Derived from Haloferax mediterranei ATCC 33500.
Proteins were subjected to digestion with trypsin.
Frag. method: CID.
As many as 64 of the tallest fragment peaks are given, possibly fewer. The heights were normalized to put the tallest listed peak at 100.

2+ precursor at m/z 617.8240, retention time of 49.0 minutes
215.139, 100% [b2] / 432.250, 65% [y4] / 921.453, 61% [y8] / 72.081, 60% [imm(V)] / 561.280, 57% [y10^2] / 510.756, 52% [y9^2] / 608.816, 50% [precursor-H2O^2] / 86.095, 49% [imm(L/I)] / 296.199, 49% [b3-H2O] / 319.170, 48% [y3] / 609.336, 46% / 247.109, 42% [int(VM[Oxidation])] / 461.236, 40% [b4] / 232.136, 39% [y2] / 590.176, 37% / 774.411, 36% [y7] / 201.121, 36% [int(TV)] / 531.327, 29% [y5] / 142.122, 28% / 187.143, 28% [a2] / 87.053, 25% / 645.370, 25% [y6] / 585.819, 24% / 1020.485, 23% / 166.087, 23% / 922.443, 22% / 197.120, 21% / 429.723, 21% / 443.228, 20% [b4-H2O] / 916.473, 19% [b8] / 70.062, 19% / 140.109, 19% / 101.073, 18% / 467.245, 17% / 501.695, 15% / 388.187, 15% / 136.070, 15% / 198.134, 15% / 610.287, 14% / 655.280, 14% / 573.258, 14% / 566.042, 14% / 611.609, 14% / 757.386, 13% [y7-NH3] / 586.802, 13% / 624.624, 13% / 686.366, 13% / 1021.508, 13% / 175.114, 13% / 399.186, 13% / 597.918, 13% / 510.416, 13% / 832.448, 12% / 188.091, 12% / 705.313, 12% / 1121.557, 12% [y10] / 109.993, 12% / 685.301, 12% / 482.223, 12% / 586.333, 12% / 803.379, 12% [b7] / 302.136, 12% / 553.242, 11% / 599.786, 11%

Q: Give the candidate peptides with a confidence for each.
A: LTVM[Oxidation]ENVLSGR
Estimated confidence: 99%

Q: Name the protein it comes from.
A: Phosphonate ABC transporter ATP-binding protein (phnC2, I3R6I6), residues 94 to 104.

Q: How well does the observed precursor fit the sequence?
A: We calculate m/z 617.8266, so the error is -4.3 ppm.